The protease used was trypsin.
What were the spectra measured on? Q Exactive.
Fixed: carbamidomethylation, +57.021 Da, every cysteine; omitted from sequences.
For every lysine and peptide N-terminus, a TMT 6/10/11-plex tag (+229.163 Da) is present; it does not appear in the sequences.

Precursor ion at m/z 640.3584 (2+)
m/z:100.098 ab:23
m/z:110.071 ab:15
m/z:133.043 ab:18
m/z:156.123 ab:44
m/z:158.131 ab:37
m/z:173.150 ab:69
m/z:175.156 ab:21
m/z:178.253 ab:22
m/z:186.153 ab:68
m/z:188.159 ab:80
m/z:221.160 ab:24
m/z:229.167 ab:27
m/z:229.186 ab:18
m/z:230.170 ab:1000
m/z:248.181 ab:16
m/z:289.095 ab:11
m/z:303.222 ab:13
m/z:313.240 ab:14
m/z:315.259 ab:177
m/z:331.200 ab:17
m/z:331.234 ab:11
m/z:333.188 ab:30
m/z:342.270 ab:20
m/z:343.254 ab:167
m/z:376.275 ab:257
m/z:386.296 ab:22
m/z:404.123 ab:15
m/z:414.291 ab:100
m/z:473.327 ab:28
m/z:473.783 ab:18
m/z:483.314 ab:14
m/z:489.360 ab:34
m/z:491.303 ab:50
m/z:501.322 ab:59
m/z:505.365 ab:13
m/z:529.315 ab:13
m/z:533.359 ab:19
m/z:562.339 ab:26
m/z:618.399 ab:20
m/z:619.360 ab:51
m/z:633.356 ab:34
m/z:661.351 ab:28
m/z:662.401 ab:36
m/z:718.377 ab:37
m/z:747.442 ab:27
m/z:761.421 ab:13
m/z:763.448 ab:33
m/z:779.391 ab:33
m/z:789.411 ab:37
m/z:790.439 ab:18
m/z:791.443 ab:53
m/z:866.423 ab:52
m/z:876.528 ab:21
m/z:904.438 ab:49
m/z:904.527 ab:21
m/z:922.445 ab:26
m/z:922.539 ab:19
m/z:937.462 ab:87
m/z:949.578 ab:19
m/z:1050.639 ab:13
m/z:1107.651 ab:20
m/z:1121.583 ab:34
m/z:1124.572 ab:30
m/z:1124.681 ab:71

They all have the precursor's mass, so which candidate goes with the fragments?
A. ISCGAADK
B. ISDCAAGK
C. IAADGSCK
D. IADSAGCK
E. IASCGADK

Which one? E, IASCGADK. Matched b and y ions by option: 8 for A, 4 for B, 6 for C, 7 for D and 14 for E.

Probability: 0.99
Peak assignments: 133.043 is imm C(cam), 230.170 is whole tag, 289.095 is int CGA, 315.259 is a1, 343.254 is b1, 376.275 is y1, 386.296 is a2, 404.123 is int CGAD, 414.291 is b2, 473.327 is a3, 483.314 is b3-H2O, 491.303 is y2, 501.322 is b3, 562.339 is y3, 619.360 is y4, 633.356 is a4, 661.351 is b4, 718.377 is b5, 761.421 is a6, 779.391 is y5, 789.411 is b6, 866.423 is y6, 904.438 is b7, 937.462 is y7